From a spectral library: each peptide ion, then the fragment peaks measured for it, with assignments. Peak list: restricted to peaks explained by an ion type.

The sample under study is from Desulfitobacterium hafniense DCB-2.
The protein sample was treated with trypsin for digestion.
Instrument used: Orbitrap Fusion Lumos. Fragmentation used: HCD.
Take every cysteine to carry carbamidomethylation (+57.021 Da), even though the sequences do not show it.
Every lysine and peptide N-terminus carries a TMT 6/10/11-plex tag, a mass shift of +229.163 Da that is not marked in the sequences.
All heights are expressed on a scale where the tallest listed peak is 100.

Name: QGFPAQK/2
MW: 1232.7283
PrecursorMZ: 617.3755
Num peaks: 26
120.081 2 Imm-F
141.103 3 internal PA-28
169.098 3 internal PA
230.171 100 whole tag
297.157 7 internal PAQ
330.236 23 a1
358.231 34 b1
376.278 30 y1
387.258 4 a2
415.253 42 b2
486.328 2 y2-18
487.311 5 y2-17
504.337 17 y2
534.327 46 a3
562.322 43 b3
575.375 10 y3
608.863 2 prec-17^2+
655.402 3 y4-17
659.375 2 b4
672.428 71 y4
702.417 5 a5
730.412 8 b5
819.497 8 y5
830.476 2 a6
858.471 7 b6
876.518 19 y6
Confidence: 0.99

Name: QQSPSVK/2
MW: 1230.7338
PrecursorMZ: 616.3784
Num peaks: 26
157.098 5 internal SP-28
167.082 4 internal SP-18
185.093 4 internal SP
198.088 4 internal QS-18
216.099 4 internal QS
230.171 100 whole tag
330.236 31 a1
358.231 53 b1
376.278 51 y1
458.296 12 a2
475.347 17 y2
486.291 49 b2
545.328 21 a3
555.313 5 b3-18
562.380 11 y3
573.323 47 b3
607.865 11 prec-17^2+
641.423 4 y4-18
659.433 85 y4
729.413 6 a5
746.466 38 y5
757.408 14 b5
828.484 11 a6
856.478 13 b6
857.496 14 y6-17
874.524 21 y6
Confidence: 0.99